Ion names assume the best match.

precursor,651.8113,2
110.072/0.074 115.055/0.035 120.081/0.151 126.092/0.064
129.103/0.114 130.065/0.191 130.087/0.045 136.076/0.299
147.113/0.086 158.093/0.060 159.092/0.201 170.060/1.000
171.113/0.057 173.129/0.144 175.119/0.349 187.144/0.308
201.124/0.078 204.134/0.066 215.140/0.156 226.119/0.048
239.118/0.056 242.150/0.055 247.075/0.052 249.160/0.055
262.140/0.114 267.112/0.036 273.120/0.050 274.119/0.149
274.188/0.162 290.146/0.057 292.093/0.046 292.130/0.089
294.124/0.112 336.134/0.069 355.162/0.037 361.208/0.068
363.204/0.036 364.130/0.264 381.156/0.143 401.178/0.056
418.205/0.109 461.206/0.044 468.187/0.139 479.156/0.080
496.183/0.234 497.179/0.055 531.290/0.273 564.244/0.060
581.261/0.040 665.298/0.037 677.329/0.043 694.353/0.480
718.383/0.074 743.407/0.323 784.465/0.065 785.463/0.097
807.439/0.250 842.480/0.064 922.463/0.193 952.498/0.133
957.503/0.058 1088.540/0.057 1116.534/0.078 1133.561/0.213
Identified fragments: no assignments
What it could be: none found
Precursor neutral mass: 1301.608 Da

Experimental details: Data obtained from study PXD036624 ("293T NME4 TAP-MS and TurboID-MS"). The material is from Homo sapiens. Sample details: strain: HEK293T; material: cells; treatment: bait: NME4. The protein sample was treated with trypsin for digestion. Mass spectrometer Q Exactive HF, fragmentation HCD.